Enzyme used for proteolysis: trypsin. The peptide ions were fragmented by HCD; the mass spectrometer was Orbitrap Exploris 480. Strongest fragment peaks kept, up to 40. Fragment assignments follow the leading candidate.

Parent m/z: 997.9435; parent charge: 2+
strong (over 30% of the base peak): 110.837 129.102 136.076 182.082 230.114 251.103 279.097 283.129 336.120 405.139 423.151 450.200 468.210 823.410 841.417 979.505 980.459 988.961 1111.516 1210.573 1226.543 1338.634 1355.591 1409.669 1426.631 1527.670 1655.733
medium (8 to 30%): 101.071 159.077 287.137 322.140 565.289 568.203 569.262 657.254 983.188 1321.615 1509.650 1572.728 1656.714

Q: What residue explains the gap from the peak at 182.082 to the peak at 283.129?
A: The gap is 101.047, which matches threonine (T), residue mass 101.048.

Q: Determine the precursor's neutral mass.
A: 1993.872 Da, i.e. (m/z − 1.00728) × 2.

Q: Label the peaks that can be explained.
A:
| m/z | ion |
|---|---|
| 101.071 | imm Q |
| 136.076 | imm Y |
| 159.077 | internal GT |
| 182.082 | y1 |
| 230.114 | internal TQ |
| 251.103 | a2 |
| 279.097 | b2 |
| 283.129 | y2 |
| 287.137 | internal TQG |
| 322.140 | y3-H2O |
| 336.120 | b3 |
| 405.139 | b4-H2O |
| 423.151 | b4 |
| 450.200 | y4-H2O |
| 468.210 | y4 |
| 568.203 | b5-H2O |
| 569.262 | y5 |
| 657.254 | b6 |
| 1111.516 | b10 |
| 1210.573 | y11 |
| 1226.543 | b11 |
| 1321.615 | y12-NH3 |
| 1338.634 | y12 |
| 1355.591 | b12 |
| 1409.669 | y13 |
| 1426.631 | b13 |
| 1509.650 | b14-H2O |
| 1527.670 | b14 |
| 1572.728 | y14 |
| 1655.733 | b15 |

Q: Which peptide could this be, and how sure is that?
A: DYGSYAQGRIN(+0.98)EATQGTY
Est. probability: 98%

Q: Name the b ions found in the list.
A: b2, b3, b4, b6, b10, b11, b12, b13, b14 and b15.